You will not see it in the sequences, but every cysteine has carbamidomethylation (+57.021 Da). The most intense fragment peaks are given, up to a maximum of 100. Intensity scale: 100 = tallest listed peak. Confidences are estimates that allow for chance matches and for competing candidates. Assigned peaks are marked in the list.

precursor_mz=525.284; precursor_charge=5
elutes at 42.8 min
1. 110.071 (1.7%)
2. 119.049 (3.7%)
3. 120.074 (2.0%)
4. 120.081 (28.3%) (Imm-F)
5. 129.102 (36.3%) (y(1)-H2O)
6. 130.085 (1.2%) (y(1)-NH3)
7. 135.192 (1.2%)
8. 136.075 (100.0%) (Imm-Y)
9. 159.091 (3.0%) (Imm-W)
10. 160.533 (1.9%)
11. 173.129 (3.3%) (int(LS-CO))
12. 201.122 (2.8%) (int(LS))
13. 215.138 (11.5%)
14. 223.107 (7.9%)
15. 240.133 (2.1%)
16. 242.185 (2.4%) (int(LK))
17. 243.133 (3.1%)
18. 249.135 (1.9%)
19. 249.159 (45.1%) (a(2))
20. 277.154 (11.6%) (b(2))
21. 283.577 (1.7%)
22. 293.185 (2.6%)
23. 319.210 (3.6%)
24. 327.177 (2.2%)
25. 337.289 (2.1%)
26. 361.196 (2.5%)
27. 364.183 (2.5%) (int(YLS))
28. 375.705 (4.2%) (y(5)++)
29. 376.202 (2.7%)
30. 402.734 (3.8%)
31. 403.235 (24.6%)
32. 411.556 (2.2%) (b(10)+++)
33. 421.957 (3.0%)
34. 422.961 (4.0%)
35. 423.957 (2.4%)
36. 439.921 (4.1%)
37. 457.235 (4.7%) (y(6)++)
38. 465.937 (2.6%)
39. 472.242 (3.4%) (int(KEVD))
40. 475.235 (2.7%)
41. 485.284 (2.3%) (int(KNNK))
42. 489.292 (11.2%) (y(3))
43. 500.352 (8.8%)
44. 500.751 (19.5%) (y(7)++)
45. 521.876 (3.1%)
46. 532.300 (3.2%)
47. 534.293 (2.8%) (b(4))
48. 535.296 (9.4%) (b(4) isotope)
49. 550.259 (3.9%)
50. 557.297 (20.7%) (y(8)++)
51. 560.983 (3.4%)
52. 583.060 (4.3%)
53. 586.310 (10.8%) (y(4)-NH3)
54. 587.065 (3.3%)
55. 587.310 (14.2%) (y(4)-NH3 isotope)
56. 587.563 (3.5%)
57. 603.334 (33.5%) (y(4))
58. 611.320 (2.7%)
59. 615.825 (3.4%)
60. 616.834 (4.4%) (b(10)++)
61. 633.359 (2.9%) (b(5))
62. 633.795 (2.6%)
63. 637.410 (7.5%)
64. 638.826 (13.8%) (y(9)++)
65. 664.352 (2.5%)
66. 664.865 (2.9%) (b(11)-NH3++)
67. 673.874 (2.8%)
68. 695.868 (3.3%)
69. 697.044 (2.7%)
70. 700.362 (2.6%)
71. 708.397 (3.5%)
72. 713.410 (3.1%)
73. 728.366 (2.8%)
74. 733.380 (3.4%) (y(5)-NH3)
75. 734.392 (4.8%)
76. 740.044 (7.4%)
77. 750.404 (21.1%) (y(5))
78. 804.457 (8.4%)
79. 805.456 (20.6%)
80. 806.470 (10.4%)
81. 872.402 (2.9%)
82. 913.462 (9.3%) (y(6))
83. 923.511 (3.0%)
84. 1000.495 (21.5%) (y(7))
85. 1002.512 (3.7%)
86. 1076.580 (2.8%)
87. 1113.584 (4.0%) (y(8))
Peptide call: YLKEVDKNNKLYLSYFNWRK selected as M+1, 90%
Modified residues: none
Theoretical neutral mass: 2620.3802 Da
Intensity explained: 66%
Bonds covered: 11 of 19
Protein's organism: Homo sapiens
Observed mass: 2621.384 Da (M+1 peak)

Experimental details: The sample derives from Homo sapiens. The peptides result from digestion with trypsin. Fragmentation method: HCD.